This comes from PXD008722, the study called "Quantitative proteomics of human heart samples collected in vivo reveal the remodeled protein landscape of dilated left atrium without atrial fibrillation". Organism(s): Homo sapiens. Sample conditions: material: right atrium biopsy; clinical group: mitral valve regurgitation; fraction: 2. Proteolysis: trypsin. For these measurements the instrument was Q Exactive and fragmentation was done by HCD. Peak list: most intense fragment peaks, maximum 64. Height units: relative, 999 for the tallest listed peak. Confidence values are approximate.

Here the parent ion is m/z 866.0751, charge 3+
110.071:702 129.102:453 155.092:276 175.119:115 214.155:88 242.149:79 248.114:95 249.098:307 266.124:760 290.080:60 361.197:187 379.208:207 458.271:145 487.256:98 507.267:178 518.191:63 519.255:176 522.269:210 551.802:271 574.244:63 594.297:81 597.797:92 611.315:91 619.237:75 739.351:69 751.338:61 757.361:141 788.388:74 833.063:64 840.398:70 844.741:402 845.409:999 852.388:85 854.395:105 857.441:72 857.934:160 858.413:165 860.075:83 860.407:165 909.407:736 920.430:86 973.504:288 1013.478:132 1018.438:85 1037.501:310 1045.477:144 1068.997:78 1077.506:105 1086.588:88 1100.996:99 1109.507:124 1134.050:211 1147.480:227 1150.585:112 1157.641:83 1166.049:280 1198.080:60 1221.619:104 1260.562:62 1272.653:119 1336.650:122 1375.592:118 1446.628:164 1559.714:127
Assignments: 175.119 is y1; 522.269 is y4; 751.338 is y6; 852.388 is y7; 909.407 is y8; 1037.501 is y9; 519.255 is y9(2+); 1150.585 is y10; 1221.619 is y11; 611.315 is y11(2+); 1336.650 is y12; 920.430 is y16(2+); 1045.477 is y18(2+); 1109.507 is y19(2+); 1166.049 is y20(2+); 266.124 is b2; 379.208 is b3; 507.267 is b4; 594.297 is b5; 757.361 is b6; 858.413 is b7; 1018.438 is b8; 1147.480 is b9; 574.244 is b9(2+); 1260.562 is b10; 1375.592 is b11; 1446.628 is b12; 1559.714 is b13; 458.271 is y4-64; 788.388 is y7-64; 845.409 is y8-64; 973.504 is y9-64; 487.256 is y9-64(2+); 1086.588 is y10-64; 1272.653 is y12-64; 1013.478 is y18-64(2+); 1077.506 is y19-64(2+); 1100.996 is y19-17(2+); 1134.050 is y20-64(2+); 248.114 is b2-18; 249.098 is b2-17; 361.197 is b3-18; 739.351 is b6-18; 840.398 is b7-18; 844.741 is precursor-64(3+); 860.075 is precursor-18(3+); 860.407 is precursor-17(3+); 214.155 is int. QI-28; 242.149 is int. QI; 290.080 is int. C[+57.0215]E; 518.191 is int. C[+57.0215]EID; 110.071 is H immonium
Proposed peptide: HQIQSYTC[+57.0215]EIDALKGTNDSLM[+15.9949]R
Probability: 99%
Elemental formula: C107H174N32O39S2; Calculated mass: 2595.2057 Da; Explained intensity: 85%; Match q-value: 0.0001; Protein match: Desmin (DES, P17661); Measured neutral mass: 2595.203 Da